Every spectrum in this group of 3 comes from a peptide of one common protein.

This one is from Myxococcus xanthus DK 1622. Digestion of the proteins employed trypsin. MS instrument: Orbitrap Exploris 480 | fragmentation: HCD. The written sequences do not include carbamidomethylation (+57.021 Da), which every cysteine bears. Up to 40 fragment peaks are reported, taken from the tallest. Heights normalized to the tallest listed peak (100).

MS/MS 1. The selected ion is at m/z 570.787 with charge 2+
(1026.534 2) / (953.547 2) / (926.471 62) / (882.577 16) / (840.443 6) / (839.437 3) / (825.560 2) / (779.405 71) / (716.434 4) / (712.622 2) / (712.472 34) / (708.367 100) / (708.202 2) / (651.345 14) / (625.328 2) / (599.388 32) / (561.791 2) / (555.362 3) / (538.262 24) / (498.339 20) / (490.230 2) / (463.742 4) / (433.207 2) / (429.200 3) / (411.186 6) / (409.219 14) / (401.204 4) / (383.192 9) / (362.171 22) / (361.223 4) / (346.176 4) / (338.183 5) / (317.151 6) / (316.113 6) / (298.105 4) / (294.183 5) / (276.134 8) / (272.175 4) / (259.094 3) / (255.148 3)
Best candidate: DVFAGLEAYR (99%)
Identified fragments:
708.367 y6
779.405 y7
926.471 y8
538.262 y4
362.171 b3
409.219 y3
651.345 y5
276.134 internal FAG
338.183 y2
463.742 y8²⁺
346.176 y6-NH3²⁺
433.207 b4
490.230 b5

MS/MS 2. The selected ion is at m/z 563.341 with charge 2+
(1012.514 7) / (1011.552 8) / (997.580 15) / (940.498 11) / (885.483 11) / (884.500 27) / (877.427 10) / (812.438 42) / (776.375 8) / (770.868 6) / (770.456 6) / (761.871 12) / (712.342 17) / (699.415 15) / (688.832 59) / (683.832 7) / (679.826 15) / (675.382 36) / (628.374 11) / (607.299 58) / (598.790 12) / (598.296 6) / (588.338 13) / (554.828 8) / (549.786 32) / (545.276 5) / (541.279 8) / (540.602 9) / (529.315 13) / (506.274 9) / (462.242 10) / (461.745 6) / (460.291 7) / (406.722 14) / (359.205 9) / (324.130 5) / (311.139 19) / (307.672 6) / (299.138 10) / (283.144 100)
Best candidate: KLNAAVGIPSR (99%)
Identified fragments:
884.500 y9
997.580 y10
699.415 y7
529.315 y5
628.374 y6
359.205 y3
554.828 parent-NH3²⁺
770.456 y8

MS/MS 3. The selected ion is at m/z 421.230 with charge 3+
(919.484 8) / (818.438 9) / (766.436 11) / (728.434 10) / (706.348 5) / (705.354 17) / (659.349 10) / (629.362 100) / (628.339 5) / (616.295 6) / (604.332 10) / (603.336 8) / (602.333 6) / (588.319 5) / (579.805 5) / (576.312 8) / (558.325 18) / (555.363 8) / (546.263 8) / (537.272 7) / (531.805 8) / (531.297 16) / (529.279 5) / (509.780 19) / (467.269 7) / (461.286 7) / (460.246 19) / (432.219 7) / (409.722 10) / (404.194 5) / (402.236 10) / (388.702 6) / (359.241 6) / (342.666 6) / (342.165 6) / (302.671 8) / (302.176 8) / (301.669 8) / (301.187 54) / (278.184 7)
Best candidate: SGVVTLEDTGRK (99%)
Identified fragments:
509.780 y9²⁺
460.246 y8²⁺
705.354 y6
409.722 y7²⁺
818.438 y7
576.312 y5
919.484 y8
461.286 y4
Further peaks fit a co-eluting peptide: LVAGVTPGK (2+, m/z 421.26): y3 301.187, y4 402.236, y6 558.325, y7 629.362, y8 728.434

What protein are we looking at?
Alcohol dehydrogenase, iron-containing (MXAN_5629, Q1D0Q5).

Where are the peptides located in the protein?
DVFAGLEAYR (85-94), SGVVTLEDTGRK (162-173), KLNAAVGIPSR (340-350).

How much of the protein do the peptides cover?
33 of 394 residues (8%).